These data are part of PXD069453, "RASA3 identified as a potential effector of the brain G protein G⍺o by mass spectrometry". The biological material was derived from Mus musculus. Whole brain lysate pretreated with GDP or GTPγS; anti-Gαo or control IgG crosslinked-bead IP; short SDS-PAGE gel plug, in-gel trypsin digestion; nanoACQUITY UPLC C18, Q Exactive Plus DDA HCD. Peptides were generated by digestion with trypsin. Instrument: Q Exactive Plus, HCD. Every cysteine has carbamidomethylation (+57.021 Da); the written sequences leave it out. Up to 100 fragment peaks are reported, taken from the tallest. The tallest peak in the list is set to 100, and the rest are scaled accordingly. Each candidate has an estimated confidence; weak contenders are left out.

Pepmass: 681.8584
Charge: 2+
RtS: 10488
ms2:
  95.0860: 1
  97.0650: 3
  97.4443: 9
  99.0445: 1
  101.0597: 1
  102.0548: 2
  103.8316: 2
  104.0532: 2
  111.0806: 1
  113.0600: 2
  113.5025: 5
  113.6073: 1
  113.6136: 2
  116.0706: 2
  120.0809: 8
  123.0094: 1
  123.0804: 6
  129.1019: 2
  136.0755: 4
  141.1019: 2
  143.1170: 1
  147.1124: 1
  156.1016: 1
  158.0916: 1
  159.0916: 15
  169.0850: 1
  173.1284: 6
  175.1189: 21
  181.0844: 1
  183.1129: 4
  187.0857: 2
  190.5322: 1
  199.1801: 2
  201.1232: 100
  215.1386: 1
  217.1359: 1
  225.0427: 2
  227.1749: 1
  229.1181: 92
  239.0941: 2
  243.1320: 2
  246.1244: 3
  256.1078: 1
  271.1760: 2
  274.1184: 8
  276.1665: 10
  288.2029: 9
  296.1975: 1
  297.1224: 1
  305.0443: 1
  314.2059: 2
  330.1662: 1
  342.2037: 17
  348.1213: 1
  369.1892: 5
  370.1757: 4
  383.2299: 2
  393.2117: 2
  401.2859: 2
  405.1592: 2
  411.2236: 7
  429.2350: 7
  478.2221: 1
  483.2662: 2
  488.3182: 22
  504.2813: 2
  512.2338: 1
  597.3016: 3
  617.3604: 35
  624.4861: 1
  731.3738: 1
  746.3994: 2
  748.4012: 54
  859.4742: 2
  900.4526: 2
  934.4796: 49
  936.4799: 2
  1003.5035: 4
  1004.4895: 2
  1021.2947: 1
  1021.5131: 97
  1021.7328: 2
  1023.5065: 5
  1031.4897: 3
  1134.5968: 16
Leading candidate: DLLSWMESIIR (99%)
Modified residues: none
Precursor mass error: +0.7 ppm
Matched intensity: 81%
Bonds covered: 9 of 10
Protein match: Spectrin beta chain, erythrocytic (Sptb, P15508)
Organism: Mus musculus
Measured neutral mass: 1361.702 Da
Peak assignments: 102.0548 -> immonium E | 104.0532 -> immonium M | 158.0916 -> y1-NH3 | 159.0916 -> immonium W | 175.1189 -> y1 | 199.1801 -> internal LL-CO | 201.1232 -> a2 | 227.1749 -> internal LL | 229.1181 -> b2 | 246.1244 -> internal SW-CO | 256.1078 -> internal SW-H2O | 271.1760 -> y2-NH3 | 274.1184 -> internal SW | 288.2029 -> y2 | 314.2059 -> a3 | 330.1662 -> internal ESI | 342.2037 -> b3 | 348.1213 -> internal MES | 401.2859 -> y3 | 405.1592 -> internal SWM | 411.2236 -> b4-H2O | 429.2350 -> b4 | 488.3182 -> y4 | 597.3016 -> b5-H2O | 617.3604 -> y5 | 731.3738 -> y6-NH3 | 748.4012 -> y6 | 934.4796 -> y7 | 1003.5035 -> y8-H2O | 1004.4895 -> y8-NH3 | 1021.5131 -> y8 | 1134.5968 -> y9